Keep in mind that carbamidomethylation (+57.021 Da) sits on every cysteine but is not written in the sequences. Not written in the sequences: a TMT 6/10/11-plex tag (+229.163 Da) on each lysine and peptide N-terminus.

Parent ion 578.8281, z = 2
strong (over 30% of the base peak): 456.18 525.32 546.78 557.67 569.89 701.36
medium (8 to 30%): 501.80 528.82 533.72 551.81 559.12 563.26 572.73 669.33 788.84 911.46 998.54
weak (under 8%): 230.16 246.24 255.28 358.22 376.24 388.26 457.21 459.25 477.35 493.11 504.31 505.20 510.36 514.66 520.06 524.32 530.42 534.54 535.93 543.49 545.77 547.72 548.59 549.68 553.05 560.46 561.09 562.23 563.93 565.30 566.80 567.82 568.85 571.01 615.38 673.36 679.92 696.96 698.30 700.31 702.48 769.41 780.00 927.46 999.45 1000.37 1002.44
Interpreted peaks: 456.18 = y(4) | 698.30 = y(6) +LE | 769.41 = y(7) +A | 388.26 = b(2) +SA | 459.25 = b(3) +A | 701.36 = b(5) +LE | 569.89 = parent-H2O++ | 457.21 = y(4) isotope | 702.48 = b(5) isotope
Top candidate: SAALEPSPR [90%]
PTMs: only the fixed ones
Theoretical neutral mass: 1155.6451 Da
Error: -3.0 ppm
Share of listed intensity explained: 22%
Cleavages seen: 3 of 8
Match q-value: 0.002
Protein: Abhydrolase domain containing 15 (Abhd15, A0ABK0LZK2)
Position in protein: 81-89
Protein's organism: Rattus norvegicus
Measured neutral mass: 1155.642 Da
Residues the ladder does not order: S1-A2, L4-E5, P6-R9

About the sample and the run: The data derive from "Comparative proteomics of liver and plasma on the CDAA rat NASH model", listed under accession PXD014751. Sample origin: Rattus norvegicus. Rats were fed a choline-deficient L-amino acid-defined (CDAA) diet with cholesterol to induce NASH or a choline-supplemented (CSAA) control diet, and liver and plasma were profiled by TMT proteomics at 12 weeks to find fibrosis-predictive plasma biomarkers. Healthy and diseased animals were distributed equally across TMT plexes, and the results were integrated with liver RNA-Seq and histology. Enzyme used for proteolysis: trypsin. Instrument: Orbitrap Fusion Lumos; fragmentation: CID. Fragment m/z values are accurate only to about 0.5.